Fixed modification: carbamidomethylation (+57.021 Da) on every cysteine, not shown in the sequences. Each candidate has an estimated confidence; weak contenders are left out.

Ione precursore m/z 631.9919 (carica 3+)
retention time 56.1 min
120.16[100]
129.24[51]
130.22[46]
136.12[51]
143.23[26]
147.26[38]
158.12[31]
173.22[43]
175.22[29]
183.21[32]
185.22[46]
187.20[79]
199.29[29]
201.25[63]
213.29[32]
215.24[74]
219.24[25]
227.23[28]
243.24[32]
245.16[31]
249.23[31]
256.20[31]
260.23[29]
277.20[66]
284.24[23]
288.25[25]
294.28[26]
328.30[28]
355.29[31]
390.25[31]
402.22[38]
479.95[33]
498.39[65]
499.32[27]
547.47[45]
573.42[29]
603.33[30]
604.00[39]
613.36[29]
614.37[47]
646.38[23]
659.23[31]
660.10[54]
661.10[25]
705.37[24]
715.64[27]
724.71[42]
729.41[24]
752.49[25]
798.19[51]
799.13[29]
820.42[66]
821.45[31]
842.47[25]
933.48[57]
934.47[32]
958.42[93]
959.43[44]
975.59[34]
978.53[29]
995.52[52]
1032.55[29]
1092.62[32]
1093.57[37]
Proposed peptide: EAVFEILNGTGPDKEFK (high)
Elemental formula: C86H132N20O28 | Calculated monoisotopic mass: 1892.9520 Da | Intensity explained: 27% | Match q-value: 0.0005 | Protein's organism: Exaiptasia diaphana | Precursor neutral mass: 1892.954 Da | Residues the ladder does not order: E1-A2, G9-T10, G11-E15
Explained peaks:
120.16[100] "F immonium"
129.24[51] "y1-H2O"
130.22[46] "n/a"
136.12[51] "n/a"
143.23[26] "n/a"
147.26[38] "y1"
158.12[31] "n/a"
173.22[43] "a2"
175.22[29] "n/a"
183.21[32] "n/a"
185.22[46] "n/a"
187.20[79] "n/a"
199.29[29] "n/a"
201.25[63] "b2"
213.29[32] "n/a"
215.24[74] "n/a"
219.24[25] "n/a"
227.23[28] "n/a"
243.24[32] "n/a"
245.16[31] "n/a"
249.23[31] "n/a"
256.20[31] "n/a"
260.23[29] "n/a"
277.20[66] "n/a"
284.24[23] "n/a"
288.25[25] "n/a"
294.28[26] "y2"
328.30[28] "n/a"
355.29[31] "n/a"
390.25[31] "n/a"
402.22[38] "n/a"
479.95[33] "n/a"
498.39[65] "n/a"
499.32[27] "n/a"
547.47[45] "n/a"
573.42[29] "n/a"
603.33[30] "y11^2"
604.00[39] "n/a"
613.36[29] "n/a"
614.37[47] "n/a"
646.38[23] "n/a"
659.23[31] "n/a"
660.10[54] "y12^2"
661.10[25] "n/a"
705.37[24] "n/a"
715.64[27] "y13-H2O^2"
724.71[42] "y13^2"
729.41[24] "n/a"
752.49[25] "n/a"
798.19[51] "y14^2"
799.13[29] "n/a"
820.42[66] "y7"
821.45[31] "y7 iso1"
842.47[25] "n/a"
933.48[57] "n/a"
934.47[32] "n/a"
958.42[93] "n/a"
959.43[44] "n/a"
975.59[34] "n/a"
978.53[29] "y9"
995.52[52] "n/a"
1032.55[29] "n/a"
1092.62[32] "y10"
1093.57[37] "n/a"

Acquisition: Organism: Exaiptasia diaphana. Recorded for this sample: material: host tissue fraction (symbionts removed). Enzyme used for proteolysis: trypsin. Peptides were fragmented with HCD and the spectra were recorded on Orbitrap Fusion Lumos. Fragment m/z values are accurate only to about 0.5.